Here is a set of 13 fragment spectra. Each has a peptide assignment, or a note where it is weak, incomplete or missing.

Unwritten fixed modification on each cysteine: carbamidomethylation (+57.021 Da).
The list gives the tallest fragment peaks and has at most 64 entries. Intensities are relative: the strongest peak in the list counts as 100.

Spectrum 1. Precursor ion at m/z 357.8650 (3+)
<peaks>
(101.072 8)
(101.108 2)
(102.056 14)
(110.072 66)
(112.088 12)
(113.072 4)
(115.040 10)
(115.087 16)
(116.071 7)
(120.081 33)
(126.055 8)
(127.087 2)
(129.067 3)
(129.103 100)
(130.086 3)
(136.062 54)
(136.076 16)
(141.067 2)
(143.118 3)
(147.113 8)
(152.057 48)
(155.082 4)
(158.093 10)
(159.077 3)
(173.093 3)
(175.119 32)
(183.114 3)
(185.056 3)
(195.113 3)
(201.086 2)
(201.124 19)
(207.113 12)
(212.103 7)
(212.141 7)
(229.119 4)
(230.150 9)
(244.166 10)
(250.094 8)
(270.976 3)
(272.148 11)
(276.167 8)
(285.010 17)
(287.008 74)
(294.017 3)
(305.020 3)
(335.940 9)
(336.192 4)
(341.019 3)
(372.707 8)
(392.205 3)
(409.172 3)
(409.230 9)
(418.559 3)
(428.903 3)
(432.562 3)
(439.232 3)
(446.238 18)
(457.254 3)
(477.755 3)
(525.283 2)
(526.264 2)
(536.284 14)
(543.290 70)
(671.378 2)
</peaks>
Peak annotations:
y(1) +R 175.119
y(4) +PSS 446.238
y(5) +P 543.290
y(5)(2+) 272.148
y(6) +K 671.378
y(6)(2+) 336.192
b(2) +VE 229.119
y(1)-NH3 158.093
y(5)-H2O 525.283
y(5)-NH3 526.264
y(9)-H2O(2+) 477.755
a(2) 201.124
imm(K) 101.108
imm(E) 102.056
imm(R-NH3) 112.088
Top candidate: VEATKPPSSR - confident, 99%
Mass error: +1.1 ppm
Observed mass: 1070.573 Da

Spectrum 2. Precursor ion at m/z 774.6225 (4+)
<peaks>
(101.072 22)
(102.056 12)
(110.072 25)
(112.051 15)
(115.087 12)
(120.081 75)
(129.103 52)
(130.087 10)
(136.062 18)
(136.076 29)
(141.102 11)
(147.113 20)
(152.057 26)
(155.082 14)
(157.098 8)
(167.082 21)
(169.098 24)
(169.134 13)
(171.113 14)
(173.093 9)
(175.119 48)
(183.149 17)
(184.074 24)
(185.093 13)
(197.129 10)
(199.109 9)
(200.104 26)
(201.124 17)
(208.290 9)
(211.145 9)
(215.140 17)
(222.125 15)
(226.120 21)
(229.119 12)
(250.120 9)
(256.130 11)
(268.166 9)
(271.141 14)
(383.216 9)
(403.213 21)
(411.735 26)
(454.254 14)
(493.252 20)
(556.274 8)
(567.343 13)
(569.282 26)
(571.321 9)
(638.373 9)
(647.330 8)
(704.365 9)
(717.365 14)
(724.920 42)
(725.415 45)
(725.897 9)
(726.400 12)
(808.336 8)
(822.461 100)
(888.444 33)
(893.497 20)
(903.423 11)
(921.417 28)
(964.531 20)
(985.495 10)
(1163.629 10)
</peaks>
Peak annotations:
y(1) +R 175.119
y(3) +AH 383.216
y(4) +A 454.254
y(5) +I 567.343
y(6) +A 638.373
y(7) +S 725.415
y(8) +P 822.461
y(8)(2+) 411.735
y(9) +A 893.497
y(10) +A 964.531
y(12) +AQ 1163.629
b(8) 808.336
b(9) +L 921.417
b(9)-H2O 903.423
int APS 256.130
int AQA 271.141
imm(Q) 101.072
imm(H) 110.072
imm(Y) 136.076
Top candidate: KTMMDGGSLPS[Phospho]PTYTATIAQAAPSAIAAHR - tentative, 45% or KTMMDGGSLPSPTY[Phospho]TATIAQAAPSAIAAHR - doubtful, 15% or KTMMDGGSLPSPTYTAT[Phospho]IAQAAPSAIAAHR - doubtful, 10% or KTMMDGGSLPSPT[Phospho]YTATIAQAAPSAIAAHR - doubtful, 5%
The doubt is over which residue is modified.
Observed mass: 3094.461 Da

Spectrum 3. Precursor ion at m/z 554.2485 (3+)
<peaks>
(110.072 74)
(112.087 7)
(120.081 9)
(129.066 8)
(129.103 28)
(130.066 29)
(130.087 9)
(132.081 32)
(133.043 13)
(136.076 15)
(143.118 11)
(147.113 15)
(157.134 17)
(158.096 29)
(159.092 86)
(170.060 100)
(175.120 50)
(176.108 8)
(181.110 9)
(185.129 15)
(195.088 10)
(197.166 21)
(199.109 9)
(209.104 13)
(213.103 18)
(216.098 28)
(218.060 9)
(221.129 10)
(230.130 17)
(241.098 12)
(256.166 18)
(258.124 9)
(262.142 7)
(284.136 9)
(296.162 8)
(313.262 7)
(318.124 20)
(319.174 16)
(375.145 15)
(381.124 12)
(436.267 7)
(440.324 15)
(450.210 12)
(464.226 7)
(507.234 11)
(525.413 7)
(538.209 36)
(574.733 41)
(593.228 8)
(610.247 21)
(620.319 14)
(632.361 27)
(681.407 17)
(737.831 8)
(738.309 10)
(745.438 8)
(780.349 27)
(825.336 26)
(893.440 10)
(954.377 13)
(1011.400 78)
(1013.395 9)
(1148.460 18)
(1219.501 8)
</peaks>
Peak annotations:
y(1) +R 175.120
y(3) +GS 319.174
y(4) +M 450.210
y(5) +C 610.247
y(6) +Q 738.309
y(7) +S 825.336
y(8) +E 954.377
y(9) +G 1011.400
y(10) +H 1148.460
y(10)(2+) 574.733
y(11) +A 1219.501
y(14)(2+) +AAL 737.831
b(2) +WA 258.124
a(2) 230.130
int AAL 256.166
imm(H) 110.072
imm(R-NH3) 112.087
imm(C(cam)) 133.043
imm(W) 159.092
Top candidate: WAALAHGESQCMGSR - confident, 99%
Mass error: -0.6 ppm
Observed mass: 1659.724 Da

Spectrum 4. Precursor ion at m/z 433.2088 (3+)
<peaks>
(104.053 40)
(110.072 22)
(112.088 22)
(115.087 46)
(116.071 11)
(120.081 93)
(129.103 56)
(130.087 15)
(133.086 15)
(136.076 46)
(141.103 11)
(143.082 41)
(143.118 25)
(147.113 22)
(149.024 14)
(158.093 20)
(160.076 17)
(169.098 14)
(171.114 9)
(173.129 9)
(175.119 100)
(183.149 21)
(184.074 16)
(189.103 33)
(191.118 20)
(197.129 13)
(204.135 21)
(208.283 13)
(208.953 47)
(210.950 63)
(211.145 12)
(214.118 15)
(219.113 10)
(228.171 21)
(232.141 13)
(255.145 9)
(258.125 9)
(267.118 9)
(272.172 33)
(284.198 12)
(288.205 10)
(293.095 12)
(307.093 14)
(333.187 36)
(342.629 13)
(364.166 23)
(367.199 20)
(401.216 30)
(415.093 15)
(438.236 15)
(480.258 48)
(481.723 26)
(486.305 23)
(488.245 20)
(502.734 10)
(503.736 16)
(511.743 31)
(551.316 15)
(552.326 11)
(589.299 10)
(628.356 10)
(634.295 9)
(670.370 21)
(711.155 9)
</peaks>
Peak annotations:
y(1) +R 175.119
y(3) +PE 401.216
y(4) +S 488.245
y(5) +T 589.299
b(2) +KV 228.171
y(1)-NH3 158.093
b(2)-NH3 211.145
imm(R-NH3) 112.088
Top candidate: KVS[Phospho]KDATSPER - leaning, 70% or KVSKDAT[Phospho]SPER - doubtful, 15%
The doubt is over which residue is modified.
Observed mass: 1296.605 Da

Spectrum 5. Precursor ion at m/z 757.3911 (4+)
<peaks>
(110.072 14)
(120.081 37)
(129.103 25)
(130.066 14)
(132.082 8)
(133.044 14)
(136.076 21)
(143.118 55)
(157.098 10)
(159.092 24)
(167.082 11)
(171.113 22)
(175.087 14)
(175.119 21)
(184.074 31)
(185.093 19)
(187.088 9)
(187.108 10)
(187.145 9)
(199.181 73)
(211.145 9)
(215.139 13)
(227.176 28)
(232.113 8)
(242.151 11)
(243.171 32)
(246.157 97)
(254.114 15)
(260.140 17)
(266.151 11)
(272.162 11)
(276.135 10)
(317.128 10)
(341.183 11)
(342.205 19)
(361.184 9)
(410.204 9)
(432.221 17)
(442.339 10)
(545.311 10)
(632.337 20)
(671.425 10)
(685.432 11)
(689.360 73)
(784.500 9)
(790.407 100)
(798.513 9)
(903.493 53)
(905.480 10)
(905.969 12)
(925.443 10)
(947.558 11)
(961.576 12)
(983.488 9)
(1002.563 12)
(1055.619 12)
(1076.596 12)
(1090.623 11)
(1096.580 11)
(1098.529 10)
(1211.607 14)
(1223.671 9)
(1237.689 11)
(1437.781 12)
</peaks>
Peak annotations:
y(1) +R 175.119
y(2) +A 246.157
y(3) +D 361.184
y(4) +A 432.221
y(5) +I 545.311
y(6) +S 632.337
y(7) +G 689.360
y(8) +T 790.407
y(9) +I 903.493
y(10) +V 1002.563
b(2) +LI 227.176
b(3) +D 342.205
b(13) 1437.781
a(2) 199.181
int VG-CO 129.103
int VG 157.098
int PS-H2O 167.082
int PS 185.093
int SV 187.108
int IT-CO 187.145
int IT 215.139
int QI 242.151
int ITG 272.162
int FQ 276.135
int VGC 317.128
int PSVG 341.183
imm(H) 110.072
imm(F) 120.081
imm(C(cam)) 133.044
Top candidate: LIDPSSVSHIFQISPSVGCVITGSIADAR - fairly confident, 90%
Mass error: -6.3 ppm
Observed mass: 3025.535 Da

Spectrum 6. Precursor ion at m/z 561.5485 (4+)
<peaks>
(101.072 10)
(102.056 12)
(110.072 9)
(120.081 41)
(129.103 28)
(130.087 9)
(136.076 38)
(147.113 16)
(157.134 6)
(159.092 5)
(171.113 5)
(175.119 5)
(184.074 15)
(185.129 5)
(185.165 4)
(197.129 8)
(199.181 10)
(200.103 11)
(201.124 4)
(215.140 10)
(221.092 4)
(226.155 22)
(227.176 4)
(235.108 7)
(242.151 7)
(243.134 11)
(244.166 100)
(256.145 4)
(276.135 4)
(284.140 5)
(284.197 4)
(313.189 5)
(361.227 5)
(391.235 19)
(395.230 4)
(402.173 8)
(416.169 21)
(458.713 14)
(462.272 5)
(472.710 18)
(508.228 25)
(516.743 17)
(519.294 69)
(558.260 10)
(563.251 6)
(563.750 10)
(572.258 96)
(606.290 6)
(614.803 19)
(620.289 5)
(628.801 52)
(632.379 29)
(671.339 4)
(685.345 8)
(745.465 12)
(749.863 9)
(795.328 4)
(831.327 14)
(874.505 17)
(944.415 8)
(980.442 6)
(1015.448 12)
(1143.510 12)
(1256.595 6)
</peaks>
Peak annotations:
y(1) +K 147.113
y(2) +P 244.166
y(3) +F 391.235
y(4) +A 462.272
y(5) +G 519.294
y(6) +L 632.379
y(7) +L 745.465
y(8) +E 874.505
b(2) +YG 221.092
b(7) 831.327
b(7)(2+) 416.169
b(8) +I 944.415
b(8)(2+) 472.710
b(9) +A 1015.448
b(9)(2+) 508.228
b(10) +Q 1143.510
b(10)(2+) 572.258
b(11) +I 1256.595
b(11)(2+) 628.801
b(12)(2+) +I 685.345
b(13)(2+) +E 749.863
y(1)-H2O 129.103
y(1)-NH3 130.087
y(2)-H2O 226.155
b(10)-H2O(2+) 563.251
b(10)-NH3(2+) 563.750
b(11)-NH3(2+) 620.289
int IA-CO 157.134
int LG 171.113
int IA 185.129
int II-CO 199.181
int AQ 200.103
int IE-CO 215.140
int II 227.176
int QI 242.151
int IE 243.134
int GAF 276.135
int LLG 284.197
int IAQ 313.189
imm(Q) 101.072
imm(E) 102.056
imm(H) 110.072
imm(F) 120.081
imm(Y) 136.076
Top candidate: YGKDDDHIAQIIELLGAFPK - confident, 99%
Mass error: +0.7 ppm
Observed mass: 2242.165 Da

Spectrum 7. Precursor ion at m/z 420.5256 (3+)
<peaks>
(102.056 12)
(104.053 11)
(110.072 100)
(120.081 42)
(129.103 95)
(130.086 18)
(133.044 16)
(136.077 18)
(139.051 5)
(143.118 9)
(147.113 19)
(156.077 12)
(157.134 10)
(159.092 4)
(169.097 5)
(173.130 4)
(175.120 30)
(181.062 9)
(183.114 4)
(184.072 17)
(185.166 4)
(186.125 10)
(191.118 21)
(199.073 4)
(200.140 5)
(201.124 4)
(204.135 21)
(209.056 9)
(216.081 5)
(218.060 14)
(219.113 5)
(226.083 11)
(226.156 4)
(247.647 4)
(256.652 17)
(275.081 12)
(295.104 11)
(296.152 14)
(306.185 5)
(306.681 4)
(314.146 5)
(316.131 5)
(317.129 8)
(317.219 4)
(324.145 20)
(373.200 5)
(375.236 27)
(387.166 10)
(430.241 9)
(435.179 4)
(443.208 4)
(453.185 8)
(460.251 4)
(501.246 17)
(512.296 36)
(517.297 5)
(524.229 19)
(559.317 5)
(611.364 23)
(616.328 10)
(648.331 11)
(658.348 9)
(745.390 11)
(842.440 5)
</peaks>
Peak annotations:
y(1) +R 175.120
y(3) +SL 375.236
y(4) +H 512.296
y(4)(2+) 256.652
y(5) +V 611.364
y(5)(2+) 306.185
y(4)-H2O(2+) 247.647
y(7)-NH3(2+) 443.208
b(2)-H2O 226.083
a(1) 102.056
int GGC 275.081
imm(M) 104.053
imm(H) 110.072
imm(C(cam)) 133.044
Top candidate: ENGGCMVHSLR - fairly confident, 90%
Mass error: +0.2 ppm
Observed mass: 1258.555 Da

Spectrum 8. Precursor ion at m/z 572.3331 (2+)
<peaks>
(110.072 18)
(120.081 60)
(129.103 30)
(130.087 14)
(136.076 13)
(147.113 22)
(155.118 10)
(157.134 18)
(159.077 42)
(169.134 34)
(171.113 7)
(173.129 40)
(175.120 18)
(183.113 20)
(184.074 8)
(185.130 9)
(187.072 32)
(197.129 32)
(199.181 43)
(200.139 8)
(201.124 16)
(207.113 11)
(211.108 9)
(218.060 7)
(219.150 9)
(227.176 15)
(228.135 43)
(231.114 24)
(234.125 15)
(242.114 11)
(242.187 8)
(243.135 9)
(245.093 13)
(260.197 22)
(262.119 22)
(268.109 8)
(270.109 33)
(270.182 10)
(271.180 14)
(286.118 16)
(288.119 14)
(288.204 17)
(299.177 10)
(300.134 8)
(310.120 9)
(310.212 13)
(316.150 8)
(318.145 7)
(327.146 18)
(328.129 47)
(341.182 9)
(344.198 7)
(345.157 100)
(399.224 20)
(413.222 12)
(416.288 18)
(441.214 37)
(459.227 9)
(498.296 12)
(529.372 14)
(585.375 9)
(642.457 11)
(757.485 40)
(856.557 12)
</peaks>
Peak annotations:
y(1) +K 147.113
y(2) +L 260.197
y(4) +GV 416.288
y(5) +I 529.372
y(6) +I 642.457
y(7) +D 757.485
y(8) +V 856.557
b(2) +DA 187.072
b(3) +T 288.119
y(1)-H2O 129.103
y(1)-NH3 130.087
y(2)-H2O 242.187
b(3)-H2O 270.109
a(2) 159.077
int IGV 270.182
int TVD 316.150
int DIIG 399.224
Top candidate: DATVDIIGVLK - confident, 99%
Mass error: -2.7 ppm
Observed mass: 1142.652 Da

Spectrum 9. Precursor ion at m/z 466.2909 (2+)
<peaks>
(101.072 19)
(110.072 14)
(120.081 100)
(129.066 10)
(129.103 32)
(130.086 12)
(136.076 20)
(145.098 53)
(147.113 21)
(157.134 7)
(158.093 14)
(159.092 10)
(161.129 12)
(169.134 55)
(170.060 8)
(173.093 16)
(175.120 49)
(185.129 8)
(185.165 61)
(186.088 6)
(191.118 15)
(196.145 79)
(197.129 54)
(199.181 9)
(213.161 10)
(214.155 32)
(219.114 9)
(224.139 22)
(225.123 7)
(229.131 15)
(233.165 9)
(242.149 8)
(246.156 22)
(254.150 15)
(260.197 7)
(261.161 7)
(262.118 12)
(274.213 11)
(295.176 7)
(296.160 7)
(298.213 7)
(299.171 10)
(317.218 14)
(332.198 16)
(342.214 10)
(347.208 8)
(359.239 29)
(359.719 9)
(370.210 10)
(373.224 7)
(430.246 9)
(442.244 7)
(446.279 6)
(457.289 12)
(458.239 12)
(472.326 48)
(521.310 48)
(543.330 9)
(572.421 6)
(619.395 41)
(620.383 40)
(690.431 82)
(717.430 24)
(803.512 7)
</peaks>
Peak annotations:
y(1) +R 175.120
y(2) +A 246.156
y(3) +I 359.239
y(4) +L 472.326
y(5) +F 619.395
y(6) +A 690.431
y(7) +L 803.512
b(2) +QL 242.149
y(1)-NH3 158.093
y(2)-NH3 229.131
y(3)-NH3 342.214
b(2)-H2O 224.139
b(2)-NH3 225.123
b(3)-H2O 295.176
b(3)-NH3 296.160
b(4)-H2O 442.244
a(1) 101.072
a(2) 214.155
p-H2O(2+) 457.289
int LIA 298.213
int LAF 332.198
imm(F) 120.081
Top candidate: QLAFLIAR - confident, 99%
Mass error: +2.3 ppm
Observed mass: 930.567 Da

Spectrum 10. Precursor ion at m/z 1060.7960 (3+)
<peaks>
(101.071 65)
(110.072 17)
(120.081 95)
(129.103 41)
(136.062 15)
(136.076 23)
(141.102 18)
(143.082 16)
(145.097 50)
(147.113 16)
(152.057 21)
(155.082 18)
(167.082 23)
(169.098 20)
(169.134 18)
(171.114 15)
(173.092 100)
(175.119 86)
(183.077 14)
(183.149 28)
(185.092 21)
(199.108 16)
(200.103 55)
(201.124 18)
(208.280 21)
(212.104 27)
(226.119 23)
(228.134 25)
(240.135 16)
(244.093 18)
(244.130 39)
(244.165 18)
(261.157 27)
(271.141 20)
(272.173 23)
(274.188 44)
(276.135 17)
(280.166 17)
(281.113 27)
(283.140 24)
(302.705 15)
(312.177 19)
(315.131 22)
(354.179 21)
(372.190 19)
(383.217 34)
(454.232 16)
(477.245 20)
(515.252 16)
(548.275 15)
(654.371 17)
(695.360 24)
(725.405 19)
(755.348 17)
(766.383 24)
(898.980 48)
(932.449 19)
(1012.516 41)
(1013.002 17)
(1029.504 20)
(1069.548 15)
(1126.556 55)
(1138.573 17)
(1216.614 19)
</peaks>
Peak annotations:
y(1) +R 175.119
y(2) +V 274.188
y(8) 932.449
y(9) +P 1029.504
y(9)(2+) 515.252
y(10) +P 1126.556
y(3)-NH3 372.190
b(8)-H3PO4 755.348
a(2) 101.071
imm(Y) 136.076
Top candidate: AGSS[Phospho]PEMIDADDADLGAINMPPPPGYEDVR - tentative, 50% or AGS[Phospho]SPEMIDADDADLGAINMPPPPGYEDVR - doubtful, 10%
The doubt is over which residue is modified.
Observed mass: 3179.366 Da

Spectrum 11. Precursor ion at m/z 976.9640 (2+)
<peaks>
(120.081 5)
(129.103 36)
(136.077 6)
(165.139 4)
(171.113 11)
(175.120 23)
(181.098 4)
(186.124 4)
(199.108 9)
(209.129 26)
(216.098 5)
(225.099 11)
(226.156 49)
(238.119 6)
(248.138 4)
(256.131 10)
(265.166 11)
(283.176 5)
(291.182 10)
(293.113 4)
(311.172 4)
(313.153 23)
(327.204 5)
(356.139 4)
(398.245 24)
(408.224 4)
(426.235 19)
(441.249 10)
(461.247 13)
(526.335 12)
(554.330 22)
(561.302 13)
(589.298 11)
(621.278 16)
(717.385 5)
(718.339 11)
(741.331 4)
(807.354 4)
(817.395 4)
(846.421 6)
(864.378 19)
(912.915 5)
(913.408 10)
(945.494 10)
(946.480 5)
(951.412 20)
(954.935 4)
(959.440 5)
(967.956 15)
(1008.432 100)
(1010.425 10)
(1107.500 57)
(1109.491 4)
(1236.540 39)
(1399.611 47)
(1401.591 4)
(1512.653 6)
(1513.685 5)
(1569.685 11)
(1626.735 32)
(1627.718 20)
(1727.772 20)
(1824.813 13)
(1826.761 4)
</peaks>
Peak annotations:
y(1) +R 175.120
y(4) +GQT 461.247
y(5) +C 621.278
y(6) +W 807.354
y(7) +G 864.378
y(8) +S 951.412
y(9) +G 1008.432
y(10) +V 1107.500
y(11) +E 1236.540
y(12) +Y 1399.611
y(14) +GL 1569.685
y(15) +G 1626.735
y(16) +T 1727.772
y(17) +P 1824.813
y(17)(2+) 912.915
b(2) +KP 226.156
b(3) +T 327.204
b(5) +GG 441.249
b(6) +L 554.330
b(7) +Y 717.385
b(8) +E 846.421
b(9) +V 945.494
b(2)-NH3 209.129
a(6) 526.335
p-H2O(2+) 967.956
int GL 171.113
int PT-H2O 181.098
int PT 199.108
int TGG 216.098
int PTG-H2O 238.119
int PTG 256.131
int YE 293.113
int PTGG 313.153
int PTGGL 426.235
int PTGGLY 589.298
imm(Y) 136.077
Top candidate: KPTGGLYEVGSGWCGQTR - confident, 99%
Mass error: -3.9 ppm
Observed mass: 1951.913 Da

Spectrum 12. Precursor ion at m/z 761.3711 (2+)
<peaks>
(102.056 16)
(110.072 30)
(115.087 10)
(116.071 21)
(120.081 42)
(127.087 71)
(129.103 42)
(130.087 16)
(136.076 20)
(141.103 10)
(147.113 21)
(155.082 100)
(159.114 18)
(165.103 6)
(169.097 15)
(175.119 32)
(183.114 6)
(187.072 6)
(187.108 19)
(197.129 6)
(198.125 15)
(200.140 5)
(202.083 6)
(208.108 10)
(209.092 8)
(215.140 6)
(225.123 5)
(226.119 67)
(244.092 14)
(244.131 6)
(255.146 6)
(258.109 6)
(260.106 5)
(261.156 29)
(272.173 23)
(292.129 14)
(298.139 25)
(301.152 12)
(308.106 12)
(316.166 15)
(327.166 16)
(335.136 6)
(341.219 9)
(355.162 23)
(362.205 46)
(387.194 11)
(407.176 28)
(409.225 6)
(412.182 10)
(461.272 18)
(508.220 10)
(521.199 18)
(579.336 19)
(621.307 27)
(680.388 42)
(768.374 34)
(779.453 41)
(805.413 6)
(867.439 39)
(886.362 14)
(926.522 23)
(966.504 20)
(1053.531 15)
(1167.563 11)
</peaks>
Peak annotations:
y(1) +K 147.113
y(2) +N 261.156
y(3) +T 362.205
y(4) +V 461.272
y(5) +C 621.307
y(6) +F 768.374
y(7) +V 867.439
y(8) +V 966.504
y(9) +S 1053.531
b(2) +GP 155.082
b(3) +A 226.119
b(4) +E 355.162
y(1)-H2O 129.103
y(1)-NH3 130.087
y(2)-NH3 244.131
b(3)-H2O 208.108
a(2) 127.087
a(3) 198.125
a(4) 327.166
int PA-CO 141.103
int SV-CO 159.114
int PA 169.097
int SV 187.108
int NS 202.083
int EN 244.092
int CV 260.106
int PAE 298.139
int NSV 301.152
int FC 308.106
int VFC 407.176
int PAEN 412.182
int FCVT 508.220
imm(E) 102.056
imm(F) 120.081
Top candidate: GPAENSVVFCVTNK - confident, 99%
Mass error: -1.1 ppm
Observed mass: 1520.728 Da

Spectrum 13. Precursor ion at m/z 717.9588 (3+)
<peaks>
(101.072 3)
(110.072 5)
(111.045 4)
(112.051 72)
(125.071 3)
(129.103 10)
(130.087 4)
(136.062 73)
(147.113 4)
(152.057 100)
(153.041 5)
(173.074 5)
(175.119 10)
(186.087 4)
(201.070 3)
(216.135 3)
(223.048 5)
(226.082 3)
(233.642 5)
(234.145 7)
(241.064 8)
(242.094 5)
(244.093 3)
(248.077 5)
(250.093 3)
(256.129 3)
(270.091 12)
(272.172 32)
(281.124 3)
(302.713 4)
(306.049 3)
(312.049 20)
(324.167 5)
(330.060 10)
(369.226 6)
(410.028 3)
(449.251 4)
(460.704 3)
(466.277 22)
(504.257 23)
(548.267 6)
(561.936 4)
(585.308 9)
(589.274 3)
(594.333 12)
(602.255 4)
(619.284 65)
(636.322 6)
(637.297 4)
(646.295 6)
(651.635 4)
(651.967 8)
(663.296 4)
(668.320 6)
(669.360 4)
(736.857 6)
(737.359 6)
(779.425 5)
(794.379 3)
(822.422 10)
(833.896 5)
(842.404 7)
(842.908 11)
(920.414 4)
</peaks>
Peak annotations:
y(1) +R 175.119
y(2) +P 272.172
y(3) +P 369.226
y(4) +P 466.277
y(4)(2+) 233.642
y(6) +GA 594.333
y(4)-NH3 449.251
imm(Q) 101.072
imm(H) 110.072
Top candidate: DPSAHPDDS[Phospho]ENGAGQGAPPPR - tentative, 50% or DPS[Phospho]AHPDDSENGAGQGAPPPR - tentative, 40%
The doubt is over which residue is modified.
Observed mass: 2150.855 Da

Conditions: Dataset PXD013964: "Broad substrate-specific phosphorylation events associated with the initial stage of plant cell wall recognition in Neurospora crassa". Organism(s): Neurospora crassa. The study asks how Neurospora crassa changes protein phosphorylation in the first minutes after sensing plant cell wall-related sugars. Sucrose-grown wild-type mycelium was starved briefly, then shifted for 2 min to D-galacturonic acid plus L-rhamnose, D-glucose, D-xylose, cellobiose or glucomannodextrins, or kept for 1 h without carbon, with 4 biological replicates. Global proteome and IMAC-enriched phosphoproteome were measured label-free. Proteins were proteolysed with trypsin. The peptides were measured on Q Exactive.